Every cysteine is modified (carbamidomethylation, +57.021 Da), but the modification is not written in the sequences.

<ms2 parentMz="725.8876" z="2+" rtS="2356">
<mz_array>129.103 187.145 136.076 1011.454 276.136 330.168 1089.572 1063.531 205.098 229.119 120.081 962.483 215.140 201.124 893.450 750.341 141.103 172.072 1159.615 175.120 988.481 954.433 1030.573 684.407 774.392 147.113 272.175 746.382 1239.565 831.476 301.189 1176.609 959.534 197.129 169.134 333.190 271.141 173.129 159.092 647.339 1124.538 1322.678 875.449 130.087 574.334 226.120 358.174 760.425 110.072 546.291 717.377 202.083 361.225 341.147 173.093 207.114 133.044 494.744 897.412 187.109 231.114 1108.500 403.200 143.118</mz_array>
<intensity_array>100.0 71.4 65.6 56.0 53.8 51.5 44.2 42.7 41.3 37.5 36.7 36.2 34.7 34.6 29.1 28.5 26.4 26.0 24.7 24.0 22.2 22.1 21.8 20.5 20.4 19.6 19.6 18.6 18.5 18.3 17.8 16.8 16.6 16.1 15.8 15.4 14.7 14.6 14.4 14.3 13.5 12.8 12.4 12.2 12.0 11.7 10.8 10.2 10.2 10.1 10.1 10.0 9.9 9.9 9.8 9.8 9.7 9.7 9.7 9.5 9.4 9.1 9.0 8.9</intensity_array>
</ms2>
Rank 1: KYEAQFGEILPR - 0.99
Elemental formula: C67H103N17O19 | Calculated monoisotopic mass: 1449.7616 Da | Precursor error: -0.7 ppm | Neutral mass: 1449.761 Da | Order not fixed by the main ion series: G7-L10
Peak assignments: 175.120 y1 +R, 272.175 y2 +P, 684.407 y6, 831.476 y7 +F, 959.534 y8 +Q, 1030.573 y9 +A, 1159.615 y10 +E, 1322.678 y11 +Y, 403.200 b3-H2O, 717.377 p-NH3(2+), 120.081 F immonium, 136.076 Y immonium

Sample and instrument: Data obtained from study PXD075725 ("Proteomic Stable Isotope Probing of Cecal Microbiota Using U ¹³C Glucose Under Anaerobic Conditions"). Sample conditions: organism: mouse cecal microbiota; treatment: 100% U-13C glucose labelling; medium: deoxygenated M9 medium with 0.3 g/L sodium thioglycolate; setting: anaerobic incubation. Cleavage enzyme: trypsin. Peptides were fragmented with HCD and the spectra were recorded on Orbitrap Fusion Lumos.